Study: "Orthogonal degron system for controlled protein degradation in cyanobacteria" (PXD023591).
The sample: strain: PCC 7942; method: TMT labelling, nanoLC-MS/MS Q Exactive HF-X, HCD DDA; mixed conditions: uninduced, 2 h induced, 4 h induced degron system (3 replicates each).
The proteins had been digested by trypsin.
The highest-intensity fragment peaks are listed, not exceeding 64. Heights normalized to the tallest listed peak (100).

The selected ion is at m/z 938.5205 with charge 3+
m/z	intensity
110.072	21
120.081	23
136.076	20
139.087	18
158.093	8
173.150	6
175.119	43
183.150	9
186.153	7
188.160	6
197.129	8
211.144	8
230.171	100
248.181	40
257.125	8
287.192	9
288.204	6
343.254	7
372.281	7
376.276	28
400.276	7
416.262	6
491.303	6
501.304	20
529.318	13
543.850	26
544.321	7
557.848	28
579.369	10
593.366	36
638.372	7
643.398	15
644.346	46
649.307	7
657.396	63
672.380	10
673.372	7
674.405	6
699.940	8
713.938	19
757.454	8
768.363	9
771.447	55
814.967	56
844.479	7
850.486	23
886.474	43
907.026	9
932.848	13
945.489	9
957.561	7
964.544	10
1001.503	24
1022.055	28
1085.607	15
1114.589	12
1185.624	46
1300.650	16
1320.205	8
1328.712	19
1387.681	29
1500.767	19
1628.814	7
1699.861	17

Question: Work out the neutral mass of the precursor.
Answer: 2812.540 Da [(m/z − 1.00728) × 3].

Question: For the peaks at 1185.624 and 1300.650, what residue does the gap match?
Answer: Between the peaks lies a gap of 115.026, matching aspartate (D), for which the residue mass is 115.027.

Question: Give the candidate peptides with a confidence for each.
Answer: (tmt)-GLEDK(tmt)IAQLSDAIDDVQQQLR (very high)

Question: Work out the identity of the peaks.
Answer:
158.093 → y1-NH3
175.119 → y1
230.171 → intact tag
257.125 → QQ internal
287.192 → b1
288.204 → y2
372.281 → a2
400.276 → b2
416.262 → y3
501.304 → b5++
529.318 → b3
544.321 → y4
557.848 → b6++
593.366 → b7++
644.346 → b4
657.396 → b8++
672.380 → y5
713.938 → b9++
757.454 → b10++
771.447 → y6
814.967 → b11++
850.486 → b12++
886.474 → y7
907.026 → b13++
932.848 → p-NH3+++
964.544 → b14++
1001.503 → y8
1022.055 → b15++
1085.607 → y17++
1114.589 → y9
1185.624 → y10
1300.650 → y11
1387.681 → y12
1500.767 → y13
1628.814 → y14
1699.861 → y15

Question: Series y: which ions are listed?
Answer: y1, y2, y3, y4, y5, y6, y7, y8, y9, y10, y11, y12, y13, y14, y15 and y17.

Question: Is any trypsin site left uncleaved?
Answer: Total missed: 1 (after K5).

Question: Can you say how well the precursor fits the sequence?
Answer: The expected m/z is 938.5185, making the error +2.1 ppm.

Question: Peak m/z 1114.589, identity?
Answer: At m/z 1114.589: y9, corresponding to the last 9 residues (IDDVQQQLR), charge 1+.